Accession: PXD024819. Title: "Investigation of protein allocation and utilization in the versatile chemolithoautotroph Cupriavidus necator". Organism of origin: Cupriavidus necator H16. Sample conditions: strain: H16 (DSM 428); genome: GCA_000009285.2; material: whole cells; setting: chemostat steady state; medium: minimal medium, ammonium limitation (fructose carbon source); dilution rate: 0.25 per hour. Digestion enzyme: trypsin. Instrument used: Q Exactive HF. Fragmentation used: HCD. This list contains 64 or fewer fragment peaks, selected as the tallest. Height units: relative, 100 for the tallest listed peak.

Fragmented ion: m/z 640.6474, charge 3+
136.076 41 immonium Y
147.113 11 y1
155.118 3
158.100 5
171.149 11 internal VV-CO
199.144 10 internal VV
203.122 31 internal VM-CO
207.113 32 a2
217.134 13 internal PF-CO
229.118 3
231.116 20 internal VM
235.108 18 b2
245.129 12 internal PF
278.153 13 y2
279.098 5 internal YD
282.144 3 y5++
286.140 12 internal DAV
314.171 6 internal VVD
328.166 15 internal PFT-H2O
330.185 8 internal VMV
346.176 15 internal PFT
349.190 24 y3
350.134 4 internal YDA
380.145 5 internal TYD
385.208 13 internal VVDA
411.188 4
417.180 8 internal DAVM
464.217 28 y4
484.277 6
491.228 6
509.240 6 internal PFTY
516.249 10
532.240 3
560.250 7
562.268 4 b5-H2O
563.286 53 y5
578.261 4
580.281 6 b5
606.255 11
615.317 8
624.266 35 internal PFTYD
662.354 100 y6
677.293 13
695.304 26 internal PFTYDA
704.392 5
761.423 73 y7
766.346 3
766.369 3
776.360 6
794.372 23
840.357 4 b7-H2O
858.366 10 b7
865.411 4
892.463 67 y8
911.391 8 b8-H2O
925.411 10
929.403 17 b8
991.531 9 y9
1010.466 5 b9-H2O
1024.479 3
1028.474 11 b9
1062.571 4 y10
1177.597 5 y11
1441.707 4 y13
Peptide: YAPFTYDAVMVVVDAMK (99%)
Modifications: none
Molecular formula: C89H134N18O25S2
Precursor error: -0.3 ppm
Observed mass: 1918.920 Da
Residues whose order the peaks leave open: Y1-A2, P3-F4